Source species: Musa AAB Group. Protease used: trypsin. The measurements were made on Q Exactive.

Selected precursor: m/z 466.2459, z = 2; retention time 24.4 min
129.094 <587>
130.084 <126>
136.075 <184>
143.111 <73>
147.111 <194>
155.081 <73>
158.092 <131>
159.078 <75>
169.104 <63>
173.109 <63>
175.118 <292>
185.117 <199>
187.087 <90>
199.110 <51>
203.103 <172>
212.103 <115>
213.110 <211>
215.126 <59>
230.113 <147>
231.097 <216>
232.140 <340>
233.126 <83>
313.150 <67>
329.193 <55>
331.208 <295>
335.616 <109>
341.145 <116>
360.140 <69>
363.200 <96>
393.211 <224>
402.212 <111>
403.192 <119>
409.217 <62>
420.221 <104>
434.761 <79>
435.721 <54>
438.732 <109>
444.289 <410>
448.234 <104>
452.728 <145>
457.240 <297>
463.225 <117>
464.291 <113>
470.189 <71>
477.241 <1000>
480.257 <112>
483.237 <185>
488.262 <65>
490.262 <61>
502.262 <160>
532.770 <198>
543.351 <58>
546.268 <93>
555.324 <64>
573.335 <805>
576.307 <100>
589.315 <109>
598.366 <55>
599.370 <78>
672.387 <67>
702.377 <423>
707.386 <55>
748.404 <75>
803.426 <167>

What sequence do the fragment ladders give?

Precursor m/z 466.2459 at 2+ works out to 930.477 Da neutral mass.

y ladder from the C-terminus, baseline water + proton = 19.018:
y1 175.118: +156.100 = R
y2 232.140: +57.022 = G
y3 331.208: +99.068 = V
y4 444.289: +113.081 = L/I
y5 573.335: +129.046 = E
y6 702.377: +129.042 = E
y7 803.426: +101.049 = T
How far from the last y ion to MH+? 128.06 = possibly Q, or A + G

Sequence with mass gaps: <gap 128.06>TEELVGR. L stands for leucine or isoleucine, which have the same mass.

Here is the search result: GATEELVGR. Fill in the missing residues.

128.06 = GA (calculated 128.059)
Total: 930.477 Da calculated, 930.477 Da from the precursor.

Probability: 0.99
Ions assigned: y5 (573.335) | y6 (702.377) | y4 (444.289) | y2 (232.140) | precursor-H2O²⁺ (457.240) | y3 (331.208) | y1 (175.118) | y7-H2O²⁺ (393.211) | y7 (803.426) | b3 (230.113) | y1-NH3 (158.092) | b4-H2O (341.145) | b3-H2O (212.103) | y7²⁺ (402.212) | b5-H2O (470.189) | internal-TEE (360.140) | y5-H2O (555.324)